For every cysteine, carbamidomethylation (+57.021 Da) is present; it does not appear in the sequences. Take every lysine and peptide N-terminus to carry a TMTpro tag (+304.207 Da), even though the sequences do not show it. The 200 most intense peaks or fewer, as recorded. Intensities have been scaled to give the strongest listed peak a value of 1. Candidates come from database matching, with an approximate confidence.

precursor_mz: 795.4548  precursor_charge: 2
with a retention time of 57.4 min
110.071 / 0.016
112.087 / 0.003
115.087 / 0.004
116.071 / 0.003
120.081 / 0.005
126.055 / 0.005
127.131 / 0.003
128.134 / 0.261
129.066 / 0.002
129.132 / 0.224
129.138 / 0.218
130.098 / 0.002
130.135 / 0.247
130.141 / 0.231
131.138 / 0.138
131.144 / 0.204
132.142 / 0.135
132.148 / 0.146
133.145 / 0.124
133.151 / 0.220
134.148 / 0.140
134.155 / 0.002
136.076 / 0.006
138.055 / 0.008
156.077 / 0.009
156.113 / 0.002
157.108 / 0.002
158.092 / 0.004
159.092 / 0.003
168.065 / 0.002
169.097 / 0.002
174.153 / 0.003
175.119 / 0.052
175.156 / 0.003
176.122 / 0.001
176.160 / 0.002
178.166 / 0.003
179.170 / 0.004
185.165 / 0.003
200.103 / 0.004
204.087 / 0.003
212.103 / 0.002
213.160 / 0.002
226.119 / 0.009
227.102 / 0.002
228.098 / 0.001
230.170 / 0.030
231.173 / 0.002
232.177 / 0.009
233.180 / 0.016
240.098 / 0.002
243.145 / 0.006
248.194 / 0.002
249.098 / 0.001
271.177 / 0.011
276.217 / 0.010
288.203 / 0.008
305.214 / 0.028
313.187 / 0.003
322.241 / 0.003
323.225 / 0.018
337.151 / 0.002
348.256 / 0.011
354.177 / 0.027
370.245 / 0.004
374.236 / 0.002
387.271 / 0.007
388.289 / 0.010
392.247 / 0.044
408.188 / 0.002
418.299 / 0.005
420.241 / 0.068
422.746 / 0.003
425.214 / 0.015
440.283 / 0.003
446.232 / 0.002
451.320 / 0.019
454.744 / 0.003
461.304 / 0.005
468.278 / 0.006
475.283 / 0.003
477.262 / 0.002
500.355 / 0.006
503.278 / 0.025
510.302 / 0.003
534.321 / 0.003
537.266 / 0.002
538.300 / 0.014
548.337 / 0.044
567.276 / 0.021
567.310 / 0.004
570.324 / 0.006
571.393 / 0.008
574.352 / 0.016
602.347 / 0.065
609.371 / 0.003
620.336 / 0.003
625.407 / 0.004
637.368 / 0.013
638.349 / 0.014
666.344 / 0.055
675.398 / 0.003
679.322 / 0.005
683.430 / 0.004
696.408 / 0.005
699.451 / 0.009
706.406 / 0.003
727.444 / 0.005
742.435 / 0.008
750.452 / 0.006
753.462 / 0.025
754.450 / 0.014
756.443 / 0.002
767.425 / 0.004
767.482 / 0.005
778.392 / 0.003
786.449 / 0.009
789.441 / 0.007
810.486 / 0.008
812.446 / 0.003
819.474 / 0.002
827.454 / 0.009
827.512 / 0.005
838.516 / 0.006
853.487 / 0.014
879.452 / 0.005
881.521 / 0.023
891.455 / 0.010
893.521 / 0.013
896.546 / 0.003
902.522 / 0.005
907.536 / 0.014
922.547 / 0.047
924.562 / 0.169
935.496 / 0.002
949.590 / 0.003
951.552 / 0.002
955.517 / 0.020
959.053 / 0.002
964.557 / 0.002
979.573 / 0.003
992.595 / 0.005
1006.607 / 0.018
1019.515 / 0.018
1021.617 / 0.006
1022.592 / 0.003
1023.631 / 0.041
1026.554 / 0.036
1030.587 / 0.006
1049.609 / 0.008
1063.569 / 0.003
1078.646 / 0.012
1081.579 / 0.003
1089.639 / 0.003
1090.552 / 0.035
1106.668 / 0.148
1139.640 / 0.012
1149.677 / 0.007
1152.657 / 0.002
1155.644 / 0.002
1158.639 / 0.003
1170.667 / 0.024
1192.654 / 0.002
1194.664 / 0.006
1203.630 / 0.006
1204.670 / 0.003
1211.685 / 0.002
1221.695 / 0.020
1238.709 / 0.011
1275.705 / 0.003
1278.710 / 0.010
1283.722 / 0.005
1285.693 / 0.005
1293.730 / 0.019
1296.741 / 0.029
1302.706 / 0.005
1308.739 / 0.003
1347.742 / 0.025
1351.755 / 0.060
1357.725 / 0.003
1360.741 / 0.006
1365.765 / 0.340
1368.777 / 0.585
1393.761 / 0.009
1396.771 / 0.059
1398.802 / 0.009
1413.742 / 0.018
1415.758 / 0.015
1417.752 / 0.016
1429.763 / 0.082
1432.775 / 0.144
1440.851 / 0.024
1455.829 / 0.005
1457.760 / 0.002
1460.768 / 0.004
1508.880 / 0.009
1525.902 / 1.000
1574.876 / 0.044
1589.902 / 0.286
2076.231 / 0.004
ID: N[+0.9840]M[+15.9949]VPQQALVIR (moderate)
Peaks accounted for:
mz,ion
112.087,immonium R-NH3
127.131,tag reporter
128.134,tag reporter
129.132,tag reporter
129.138,tag reporter
130.135,tag reporter
130.141,tag reporter
131.138,tag reporter
131.144,tag reporter
132.142,tag reporter
132.148,tag reporter
133.145,tag reporter
133.151,tag reporter
134.148,tag reporter
134.155,tag reporter
157.108,y(1)-H2O+
158.092,y(1)-NH3+
175.119,y(1)+
176.122,y(1)+ isotope
271.177,y(2)-NH3+
288.203,y(2)+
305.214,whole tag
370.245,y(3)-NH3+
387.271,y(3)+
392.247,a(1)+
420.241,b(1)+
500.355,y(4)+
503.278,b(2)-CH4SO+
567.276,b(2)+
571.393,y(5)+
602.347,b(3)-CH4SO+
638.349,a(3)+
666.344,b(3)+
699.451,y(6)+
786.449,precursor-H2O++
810.486,y(7)-NH3+
827.454,b(5)-CH4SO+
827.512,y(7)+
891.455,b(5)+
907.536,y(8)-NH3+
924.562,y(8)+
955.517,b(6)-CH4SO+
1006.607,y(9)-NH3+
1019.515,b(6)+
1023.631,y(9)+
1026.554,b(7)-CH4SO+
1090.552,b(7)+
1106.668,y(10)-CH4SO+
1139.640,b(8)-CH4SO+
1170.667,y(10)+
1203.630,b(8)+
1238.709,b(9)-CH4SO+
1302.706,b(9)+
1589.902,precursor+

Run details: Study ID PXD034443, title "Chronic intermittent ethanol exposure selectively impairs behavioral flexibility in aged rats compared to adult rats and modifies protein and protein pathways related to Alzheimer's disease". Derived from Rattus norvegicus. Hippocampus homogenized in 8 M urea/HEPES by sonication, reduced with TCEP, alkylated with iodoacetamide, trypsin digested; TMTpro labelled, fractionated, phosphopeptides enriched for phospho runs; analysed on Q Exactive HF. The sample: material: hippocampus; time: aged (70 weeks old at start); tmt mix: ethanol gavage and water gavage rats; fraction: 22. Peptides were generated by digestion with trypsin. MS/MS acquired on Q Exactive HF.